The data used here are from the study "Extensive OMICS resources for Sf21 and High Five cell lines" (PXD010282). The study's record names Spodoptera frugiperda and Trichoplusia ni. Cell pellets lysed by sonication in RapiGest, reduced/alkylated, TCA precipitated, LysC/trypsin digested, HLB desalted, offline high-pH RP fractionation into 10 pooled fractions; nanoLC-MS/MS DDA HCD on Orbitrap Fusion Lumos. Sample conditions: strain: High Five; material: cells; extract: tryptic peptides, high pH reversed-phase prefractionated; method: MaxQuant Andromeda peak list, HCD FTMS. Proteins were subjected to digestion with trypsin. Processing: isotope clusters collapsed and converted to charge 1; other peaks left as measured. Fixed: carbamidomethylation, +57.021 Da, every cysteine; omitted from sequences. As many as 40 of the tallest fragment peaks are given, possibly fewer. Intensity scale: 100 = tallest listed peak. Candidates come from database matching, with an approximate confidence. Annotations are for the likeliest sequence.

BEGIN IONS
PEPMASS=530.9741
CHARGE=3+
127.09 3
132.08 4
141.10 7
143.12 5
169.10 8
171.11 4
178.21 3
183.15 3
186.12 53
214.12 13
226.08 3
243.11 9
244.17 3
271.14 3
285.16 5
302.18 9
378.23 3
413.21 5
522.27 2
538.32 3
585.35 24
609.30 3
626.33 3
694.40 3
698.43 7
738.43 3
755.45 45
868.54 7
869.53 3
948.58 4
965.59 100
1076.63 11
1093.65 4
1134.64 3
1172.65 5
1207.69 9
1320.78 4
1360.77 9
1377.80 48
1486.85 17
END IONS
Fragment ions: y2 +PK at 244.17; y5 +GQR at 585.35; y6 +I at 698.43; y7 +G at 755.45; y7^2 at 378.23; y8 +I at 868.54; y9 +P at 965.59; y10 +Q at 1093.65; y11 +N at 1207.69; y12 +L at 1320.78; y13 +G at 1377.80; b2 +NV at 214.12; b3 +G at 271.14; b6 +LNQ at 626.33; y7-NH3 at 738.43; y10-NH3 at 1076.63; y13-NH3 at 1360.77; b6-NH3 at 609.30; a2 at 186.12; internal GL-CO at 143.12; internal GL at 171.11; internal NQ at 243.11; internal GLN at 285.16; internal GLNQ at 413.21
Best match: NVGLNQPIGIGQRPK
Certainty: confident
Modified residues: none
Molecular formula: C69H119N23O20
Precursor mass error: +0.2 ppm
Taxon: Trichoplusia ni
Residues whose order the peaks leave open: N1-V2, G11-R13, P14-K15